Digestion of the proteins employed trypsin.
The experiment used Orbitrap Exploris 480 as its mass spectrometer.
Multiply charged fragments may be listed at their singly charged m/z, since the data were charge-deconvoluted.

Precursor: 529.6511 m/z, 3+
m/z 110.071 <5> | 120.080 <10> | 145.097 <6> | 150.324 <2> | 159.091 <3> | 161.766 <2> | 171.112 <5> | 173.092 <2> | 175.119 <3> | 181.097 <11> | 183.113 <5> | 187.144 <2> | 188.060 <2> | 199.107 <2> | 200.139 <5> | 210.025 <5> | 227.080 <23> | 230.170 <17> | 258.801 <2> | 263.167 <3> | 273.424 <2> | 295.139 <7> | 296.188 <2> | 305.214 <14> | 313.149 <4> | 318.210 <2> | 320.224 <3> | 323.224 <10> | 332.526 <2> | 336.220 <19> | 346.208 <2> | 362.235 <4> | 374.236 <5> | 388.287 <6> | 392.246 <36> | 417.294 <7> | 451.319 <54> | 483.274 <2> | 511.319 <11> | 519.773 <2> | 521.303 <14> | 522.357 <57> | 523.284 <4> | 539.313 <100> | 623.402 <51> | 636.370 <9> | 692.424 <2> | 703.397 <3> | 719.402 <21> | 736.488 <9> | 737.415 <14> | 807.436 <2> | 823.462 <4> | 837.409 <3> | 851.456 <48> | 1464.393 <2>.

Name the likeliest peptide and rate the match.
(tmtpro)-SFPTNLTAK(tmtpro) 0.99

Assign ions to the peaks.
{"451.32": "y1", "522.36": "y2", "623.40": "y3", "736.49": "y4", "392.25": "b1", "539.31": "b2", "636.37": "b3", "737.42": "b4", "851.46": "b5", "521.30": "b2-H2O", "719.40": "b4-H2O", "511.32": "a2", "823.46": "a5", "145.10": "TA-CO internal", "171.11": "PT-CO internal", "173.09": "TA internal", "181.10": "PT-H2O internal", "199.11": "PT internal", "295.14": "PTN-H2O internal", "313.15": "PTN internal", "120.08": "Imm-F", "305.21": "intact tag"}

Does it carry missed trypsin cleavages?
Zero.

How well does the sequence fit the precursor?
From the calculated m/z, 529.6514, an error of -0.6 ppm follows.